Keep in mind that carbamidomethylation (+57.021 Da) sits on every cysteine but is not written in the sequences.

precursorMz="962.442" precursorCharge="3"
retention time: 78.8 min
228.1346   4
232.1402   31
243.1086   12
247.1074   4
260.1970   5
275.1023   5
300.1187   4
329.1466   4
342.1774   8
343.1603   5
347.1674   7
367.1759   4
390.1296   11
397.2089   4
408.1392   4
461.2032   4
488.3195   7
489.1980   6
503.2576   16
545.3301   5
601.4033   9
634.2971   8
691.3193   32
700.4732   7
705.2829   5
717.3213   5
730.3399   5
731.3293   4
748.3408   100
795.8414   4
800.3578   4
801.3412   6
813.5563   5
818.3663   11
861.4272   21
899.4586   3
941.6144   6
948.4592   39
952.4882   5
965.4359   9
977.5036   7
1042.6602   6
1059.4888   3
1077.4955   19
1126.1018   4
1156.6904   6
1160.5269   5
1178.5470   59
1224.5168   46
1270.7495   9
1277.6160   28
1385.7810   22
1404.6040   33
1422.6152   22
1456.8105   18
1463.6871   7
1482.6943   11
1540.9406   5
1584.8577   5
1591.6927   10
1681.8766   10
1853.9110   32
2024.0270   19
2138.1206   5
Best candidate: TPDYNNLFSGDPTWVTESIGGMGVDGR, probability 99%
Molecular formula: C125H185N33O44S
Theoretical neutral mass: 2884.2974 Da
Intensity explained: 64%
Bonds covered: 16 of 26
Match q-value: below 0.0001
Order not fixed by the main ion series: T1-N6, S9-D11, P12-T13, G23-V24, G26-R27
Assignments:
748.3408: y8
1178.5470: y12
1224.5168: b11
948.4592: y10
1404.6040: b13-H2O
691.3193: y7
232.1402: y2
1277.6160: y13
1422.6152: b13
861.4272: y9
1077.4955: y11
503.2576: y5
818.3663: b7
965.4359: b8
342.1774: NNL internal
634.2971: y6
1463.6871: y14
347.1674: y3
801.3412: b7-NH3
705.2829: b6
1160.5269: y12-H2O
717.3213: PDYNNL internal
800.3578: b7-H2O
329.1466: GVDG internal
228.1346: NL internal
1059.4888: y11-H2O

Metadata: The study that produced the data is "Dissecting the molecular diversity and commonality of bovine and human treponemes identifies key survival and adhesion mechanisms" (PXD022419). Sample details: organism: Treponema phagedenis; material: cell pellet. Digest: trypsin. The experiment used Q Exactive as its mass spectrometer.